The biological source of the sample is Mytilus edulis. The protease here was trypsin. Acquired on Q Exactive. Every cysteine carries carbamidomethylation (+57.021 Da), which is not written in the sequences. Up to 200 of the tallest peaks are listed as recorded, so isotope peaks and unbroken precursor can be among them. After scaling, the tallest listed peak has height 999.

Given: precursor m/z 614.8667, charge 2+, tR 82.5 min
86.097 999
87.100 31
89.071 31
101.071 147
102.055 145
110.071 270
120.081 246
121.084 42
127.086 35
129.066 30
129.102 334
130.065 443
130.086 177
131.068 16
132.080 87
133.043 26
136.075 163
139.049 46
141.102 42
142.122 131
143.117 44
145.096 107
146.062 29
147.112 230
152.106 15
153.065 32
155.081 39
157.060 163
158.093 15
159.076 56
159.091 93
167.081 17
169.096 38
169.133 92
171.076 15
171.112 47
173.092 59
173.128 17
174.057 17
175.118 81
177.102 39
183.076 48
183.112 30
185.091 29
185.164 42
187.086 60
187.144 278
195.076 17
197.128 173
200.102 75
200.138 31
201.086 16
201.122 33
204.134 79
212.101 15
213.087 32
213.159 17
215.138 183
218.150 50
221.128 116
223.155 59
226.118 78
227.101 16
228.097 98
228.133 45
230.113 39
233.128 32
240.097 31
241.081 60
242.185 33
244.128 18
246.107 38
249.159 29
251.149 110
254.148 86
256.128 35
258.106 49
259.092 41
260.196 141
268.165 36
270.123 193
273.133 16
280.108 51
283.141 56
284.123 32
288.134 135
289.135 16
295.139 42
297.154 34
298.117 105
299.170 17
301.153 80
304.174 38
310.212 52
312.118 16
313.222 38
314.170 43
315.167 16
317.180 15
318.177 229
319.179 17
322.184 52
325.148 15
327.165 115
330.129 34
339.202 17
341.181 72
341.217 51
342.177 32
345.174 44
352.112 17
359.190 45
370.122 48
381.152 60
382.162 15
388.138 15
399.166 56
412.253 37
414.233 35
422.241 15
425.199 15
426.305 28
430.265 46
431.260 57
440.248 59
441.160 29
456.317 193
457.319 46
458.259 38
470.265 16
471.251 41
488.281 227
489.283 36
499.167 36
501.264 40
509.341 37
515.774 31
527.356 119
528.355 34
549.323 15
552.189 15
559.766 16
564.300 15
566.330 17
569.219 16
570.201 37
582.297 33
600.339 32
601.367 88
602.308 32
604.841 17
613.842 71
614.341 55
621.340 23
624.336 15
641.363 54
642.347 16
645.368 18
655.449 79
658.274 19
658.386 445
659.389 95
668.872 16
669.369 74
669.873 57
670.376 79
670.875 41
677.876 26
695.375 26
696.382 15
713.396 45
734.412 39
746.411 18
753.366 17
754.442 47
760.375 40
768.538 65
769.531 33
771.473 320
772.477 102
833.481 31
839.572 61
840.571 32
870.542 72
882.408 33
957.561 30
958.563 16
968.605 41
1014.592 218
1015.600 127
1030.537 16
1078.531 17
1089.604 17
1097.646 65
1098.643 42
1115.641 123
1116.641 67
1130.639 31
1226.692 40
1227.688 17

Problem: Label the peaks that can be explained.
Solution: 147.112 (y1+) | 204.134 (y2+) | 318.177 (y3+) | 431.260 (y4+) | 488.281 (y5+) | 601.367 (y6+) | 658.386 (y7+) | 771.473 (y8+) | 870.542 (y9+) | 957.561 (y10+) | 1014.592 (y11+) | 1115.641 (y12+) | 215.138 (b2+) | 359.190 (b4+) | 458.259 (b5+) | 129.102 (y1-H2O+) | 130.086 (y1-NH3+) | 301.153 (y3-NH3+) | 414.233 (y4-NH3+) | 471.251 (y5-NH3+) | 641.363 (y7-NH3+) | 754.442 (y8-NH3+) | 549.323 (y12-H2O++) | 197.128 (b2-H2O+) | 254.148 (b3-H2O+) | 341.181 (b4-H2O+) | 440.248 (b5-H2O+) | 187.144 (a2+) | 430.265 (a5+) | 143.117 (int(LG-CO)) | 159.076 (int(TG)) | 171.112 (int(LG)) | 185.164 (int(VL-CO)) | 200.138 (int(IN-CO)) | 213.159 (int(VL)) | 226.118 (int(GSV-H2O)) | 228.097 (int(TGS-H2O)) | 228.133 (int(IN)) | 244.128 (int(GSV)) | 246.107 (int(TGS)) | 341.217 (int(LGLG)) | 342.177 (int(GING)) | 345.174 (int(TGSV)) | 86.097 (immonium L/I) | 87.100 (immonium L/I isotope) | 319.179 (y3+ isotope) | 489.283 (y5+ isotope) | 659.389 (y7+ isotope) | 772.477 (y8+ isotope) | 958.563 (y10+ isotope) | 1015.600 (y11+ isotope) | 1116.641 (y12+ isotope)

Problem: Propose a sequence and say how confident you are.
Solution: {"ITGSVLGLGINGK": "99%"}

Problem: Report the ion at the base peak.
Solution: That peak, m/z 86.097, is immonium L/I: the immonium ion of leucine or isoleucine.